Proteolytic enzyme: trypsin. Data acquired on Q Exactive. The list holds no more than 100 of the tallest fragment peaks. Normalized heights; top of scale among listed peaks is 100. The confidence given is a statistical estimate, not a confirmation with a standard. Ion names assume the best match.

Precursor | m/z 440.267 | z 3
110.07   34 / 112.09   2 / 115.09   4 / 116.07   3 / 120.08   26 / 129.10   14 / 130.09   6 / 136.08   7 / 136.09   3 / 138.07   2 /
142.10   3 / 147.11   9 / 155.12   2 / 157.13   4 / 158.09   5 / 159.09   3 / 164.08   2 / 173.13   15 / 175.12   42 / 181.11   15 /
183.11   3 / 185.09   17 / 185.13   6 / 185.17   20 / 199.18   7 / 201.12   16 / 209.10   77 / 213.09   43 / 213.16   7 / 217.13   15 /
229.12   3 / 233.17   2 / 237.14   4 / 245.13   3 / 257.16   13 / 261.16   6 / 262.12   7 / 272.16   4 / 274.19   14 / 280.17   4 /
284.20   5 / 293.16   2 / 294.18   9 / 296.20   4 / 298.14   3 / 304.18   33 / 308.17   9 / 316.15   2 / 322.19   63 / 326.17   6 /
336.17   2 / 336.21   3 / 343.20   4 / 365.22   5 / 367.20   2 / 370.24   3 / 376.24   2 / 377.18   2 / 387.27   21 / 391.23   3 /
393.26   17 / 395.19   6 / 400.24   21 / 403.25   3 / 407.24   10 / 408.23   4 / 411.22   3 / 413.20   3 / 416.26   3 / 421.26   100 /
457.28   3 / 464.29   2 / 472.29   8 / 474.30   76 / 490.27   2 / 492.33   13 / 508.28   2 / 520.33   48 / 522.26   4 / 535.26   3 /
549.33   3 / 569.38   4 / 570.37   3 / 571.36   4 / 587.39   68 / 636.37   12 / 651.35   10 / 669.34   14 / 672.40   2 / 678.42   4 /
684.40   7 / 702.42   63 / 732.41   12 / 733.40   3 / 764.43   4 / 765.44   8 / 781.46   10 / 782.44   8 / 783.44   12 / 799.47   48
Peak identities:
* 175.12 = y(1) +R
* 274.19 = y(2) +V
* 387.27 = y(3) +L
* 474.30 = y(4) +S
* 587.39 = y(5) +L
* 702.42 = y(6) +D
* 799.47 = y(7) +P
* 400.24 = y(7)++
* 209.10 = b(2) +HA
* 322.19 = b(3) +I
* 421.26 = b(4) +V
* 520.33 = b(5) +V
* 732.41 = b(7) +PD
* 158.09 = y(1)-NH3
* 257.16 = y(2)-NH3
* 370.24 = y(3)-NH3
* 457.28 = y(4)-NH3
* 569.38 = y(5)-H2O
* 570.37 = y(5)-NH3
* 684.40 = y(6)-H2O
* 343.20 = y(6)-NH3++
* 781.46 = y(7)-H2O
* 782.44 = y(7)-NH3
* 391.23 = y(7)-H2O++
* 304.18 = b(3)-H2O
* 403.25 = b(4)-H2O
* 181.11 = a(2)
* 393.26 = a(4)
* 492.33 = a(5)
* 157.13 = internal AI-CO
* 173.13 = internal LS-CO
* 183.11 = internal LS-H2O
* 185.09 = internal PD-CO
* 185.13 = internal AI
* 185.17 = internal IV-CO
* 201.12 = internal LS
* 213.09 = internal PD
* 213.16 = internal IV
* 229.12 = internal DL
* 284.20 = internal AIV
* 296.20 = internal VVP
* 298.14 = internal DLS-H2O
* 316.15 = internal DLS
* 326.17 = internal PDL
* 411.22 = internal VVPD
* 413.20 = internal PDLS
* 110.07 = immonium H
* 112.09 = immonium R-NH3
ID: HAIVVPDLSLVR
Estimated confidence: 0.99
Close rivals: none
Formula: C60H103N17O16
Monoisotopic mass: 1317.7769 Da
Matched intensity: 77%
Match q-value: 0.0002
Residues the ladder does not order: H1-A2